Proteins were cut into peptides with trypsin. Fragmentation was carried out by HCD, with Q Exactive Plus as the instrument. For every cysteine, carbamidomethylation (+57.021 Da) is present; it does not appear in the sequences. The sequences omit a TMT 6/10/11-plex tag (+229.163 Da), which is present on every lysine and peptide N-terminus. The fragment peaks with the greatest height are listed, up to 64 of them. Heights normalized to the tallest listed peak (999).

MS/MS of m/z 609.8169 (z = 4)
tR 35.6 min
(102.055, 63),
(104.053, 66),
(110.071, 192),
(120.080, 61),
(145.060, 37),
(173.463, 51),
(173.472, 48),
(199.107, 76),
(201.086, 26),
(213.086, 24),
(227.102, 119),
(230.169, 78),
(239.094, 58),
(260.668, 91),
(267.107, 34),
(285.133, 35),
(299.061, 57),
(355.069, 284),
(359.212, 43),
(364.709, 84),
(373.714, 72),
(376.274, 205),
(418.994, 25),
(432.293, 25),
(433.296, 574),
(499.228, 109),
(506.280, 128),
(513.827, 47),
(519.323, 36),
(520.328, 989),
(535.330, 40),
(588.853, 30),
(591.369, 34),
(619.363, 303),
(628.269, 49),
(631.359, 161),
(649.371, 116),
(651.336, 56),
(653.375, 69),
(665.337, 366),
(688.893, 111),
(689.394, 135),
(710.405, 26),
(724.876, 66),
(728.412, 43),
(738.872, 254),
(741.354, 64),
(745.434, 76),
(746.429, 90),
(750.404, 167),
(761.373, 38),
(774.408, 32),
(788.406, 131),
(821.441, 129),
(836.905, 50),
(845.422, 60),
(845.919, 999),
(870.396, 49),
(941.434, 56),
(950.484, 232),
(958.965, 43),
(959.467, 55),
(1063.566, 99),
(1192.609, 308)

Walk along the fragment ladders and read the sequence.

The precursor is at m/z 609.8169, its charge is 4+, and its neutral mass is 2435.238 Da.

Take water plus a proton (19.018) as the start and read the y series from the C-terminus:
y1 376.274: +357.256 = K(+229.16)
y2 433.296: +57.022 = G
y3 520.328: +87.032 = S
y4 649.371: +129.043 = E
y5 746.429: +97.058 = P
Interval from the last y ion to the full peptide (MH+): 1689.82 = residues not identified by this step

b-ion ladder, read starting at the N-terminus, from a single proton (1.007):
b1 359.212: +358.205 = E with the terminal +229.16
b2 506.280: +147.068 = F
b3 619.363: +113.083 = L/I
b4 750.404: +131.041 = M
b5 821.441: +71.037 = A
b6 950.484: +129.043 = E
b7 1063.566: +113.082 = L/I
b8 1192.609: +129.043 = E

Across the two ladders, b 1192.609 to the complement of y 746.429: 498.22 = residues not identified by this step

Putting the steps together: EFLMAELE[498.22 Da]PESGK. This is not a full sequence. Each L may be isoleucine.

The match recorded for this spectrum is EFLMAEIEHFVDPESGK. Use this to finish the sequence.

- HFVD: calculated 498.223, observed 498.22
The whole peptide comes to 2435.245 Da, against 2435.238 measured.

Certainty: 99%
Annotated peaks: 102.055: immonium E | 104.053: immonium M | 110.071: immonium H | 120.080: immonium F | 145.060: int(SG) | 199.107: int(PE-CO) | 201.086: int(AE) | 213.086: int(DP) | 227.102: int(PE) | 230.169: whole tag | 260.668: y3 2+ | 267.107: int(EH) | 285.133: int(HF) | 359.212: b1 | 364.709: y5-H2O 2+ | 373.714: y5 2+ | 376.274: y1 | 433.296: y2 | 499.228: int(HFVD) | 506.280: b2 | 520.328: y3 | 591.369: a3 | 619.363: b3 | 631.359: y4-H2O | 649.371: y4 | 665.337: b9 2+ | 728.412: y5-H2O | 738.872: b10 2+ | 746.429: y5 | 750.404: b4 | 788.406: b11 2+ | 821.441: b5 | 836.905: b12-H2O 2+ | 845.919: b12 2+ | 950.484: b6 | 958.965: b14 2+ | 959.467: b14 2+ isotope | 1063.566: b7 | 1192.609: b8